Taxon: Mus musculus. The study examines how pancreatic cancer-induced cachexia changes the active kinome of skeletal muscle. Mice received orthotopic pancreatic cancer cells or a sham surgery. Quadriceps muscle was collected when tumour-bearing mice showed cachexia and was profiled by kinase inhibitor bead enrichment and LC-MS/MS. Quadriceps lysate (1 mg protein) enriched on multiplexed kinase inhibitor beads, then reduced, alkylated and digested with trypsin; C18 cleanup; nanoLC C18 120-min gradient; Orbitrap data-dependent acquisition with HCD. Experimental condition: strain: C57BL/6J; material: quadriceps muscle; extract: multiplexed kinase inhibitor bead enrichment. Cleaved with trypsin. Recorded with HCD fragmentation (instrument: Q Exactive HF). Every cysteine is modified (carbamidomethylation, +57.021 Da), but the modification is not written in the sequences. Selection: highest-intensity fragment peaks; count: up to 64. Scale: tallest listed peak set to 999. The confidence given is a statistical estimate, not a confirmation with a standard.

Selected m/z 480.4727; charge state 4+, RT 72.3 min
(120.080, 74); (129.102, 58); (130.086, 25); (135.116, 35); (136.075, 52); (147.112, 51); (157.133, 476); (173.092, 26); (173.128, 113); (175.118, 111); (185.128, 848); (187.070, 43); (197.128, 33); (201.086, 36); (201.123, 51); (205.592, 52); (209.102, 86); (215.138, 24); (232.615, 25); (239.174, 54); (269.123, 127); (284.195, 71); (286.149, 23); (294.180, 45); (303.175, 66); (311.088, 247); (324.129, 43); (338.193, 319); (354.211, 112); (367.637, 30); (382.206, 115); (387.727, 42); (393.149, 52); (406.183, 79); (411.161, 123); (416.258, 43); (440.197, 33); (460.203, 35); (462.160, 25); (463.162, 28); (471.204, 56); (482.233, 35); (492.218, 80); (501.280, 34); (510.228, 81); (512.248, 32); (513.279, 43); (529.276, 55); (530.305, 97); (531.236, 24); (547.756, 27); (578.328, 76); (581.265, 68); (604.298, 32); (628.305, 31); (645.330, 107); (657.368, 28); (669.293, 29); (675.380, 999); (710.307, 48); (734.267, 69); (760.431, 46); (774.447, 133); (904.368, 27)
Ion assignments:
ion	m/z
y1 +R	175.118
y2 +Q	303.175
y3 +L	416.258
y4 +N	530.305
y5 +D	645.330
b2 +HA	209.102
b3 +D	324.129
b4 +S	411.161
b5 +V	510.228
b6 +A	581.265
b7 +E(al)	734.267
b7 2+	367.637
b9 +LG	904.368
y2-NH3	286.149
y4-NH3	513.279
y5-NH3	628.305
b4-H2O	393.149
b5-H2O	492.218
a5	482.233
Peptide matches:
- HADSVAELGEQIDNLQR plus an aluminium ion in place of three protons (+23.958 Da), site not determined (confidence 90%)